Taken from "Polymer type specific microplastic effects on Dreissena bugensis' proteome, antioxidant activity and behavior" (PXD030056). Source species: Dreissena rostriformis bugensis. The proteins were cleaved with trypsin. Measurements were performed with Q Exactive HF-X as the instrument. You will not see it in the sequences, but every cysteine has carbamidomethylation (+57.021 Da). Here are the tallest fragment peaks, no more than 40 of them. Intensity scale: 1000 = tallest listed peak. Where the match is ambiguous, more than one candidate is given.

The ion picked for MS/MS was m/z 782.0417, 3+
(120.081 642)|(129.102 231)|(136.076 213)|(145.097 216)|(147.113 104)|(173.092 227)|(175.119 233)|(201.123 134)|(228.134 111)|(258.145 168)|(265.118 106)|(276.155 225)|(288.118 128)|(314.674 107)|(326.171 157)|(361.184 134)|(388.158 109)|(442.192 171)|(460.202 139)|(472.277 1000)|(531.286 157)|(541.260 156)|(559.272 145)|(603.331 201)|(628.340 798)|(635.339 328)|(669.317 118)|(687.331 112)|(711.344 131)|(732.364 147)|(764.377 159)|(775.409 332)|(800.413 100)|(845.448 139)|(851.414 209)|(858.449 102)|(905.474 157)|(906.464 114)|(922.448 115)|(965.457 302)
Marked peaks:
y(1) +K: 147.113
y(2) +E: 276.155
y(4) +PV: 472.277
y(5) +Y: 635.339
y(6) +E: 764.377
y(7) +S: 851.414
y(8) +N: 965.457
b(2) +TA: 173.092
b(5) +TDA: 460.202
b(6) +V: 559.272
b(7) +Q: 687.331
b(8) +I: 800.413
y(1)-18: 129.102
y(2)-18: 258.145
b(5)-18: 442.192
b(6)-18: 541.260
b(7)-18: 669.317
a(2): 145.097
internal VQ: 228.134
internal ATD: 288.118
internal PVE: 326.171
F immonium: 120.081
Y immonium: 136.076
Proposed peptide: TATDAVQIFGGNGFNSEYPVEK
ID confidence: confident
Not ruled out: none
Monoisotopic mass: 2343.1019 Da | Intensity explained: 63% | Cleavages seen: 12 of 21 | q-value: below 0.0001 | Measured neutral mass: 2343.103 Da | Stretches of unproven order: T1-A2, T3-A5, F9-F14, P19-V20
Probably co-isolated: KDLYANTVLSGGTTM(+15.99)FPGIADR (3+), giving y(1) 175.119, y(3) 361.184, y(5) 531.286, y(6) 628.340, y(7) 775.409, b(8) 905.474, y(8) 922.448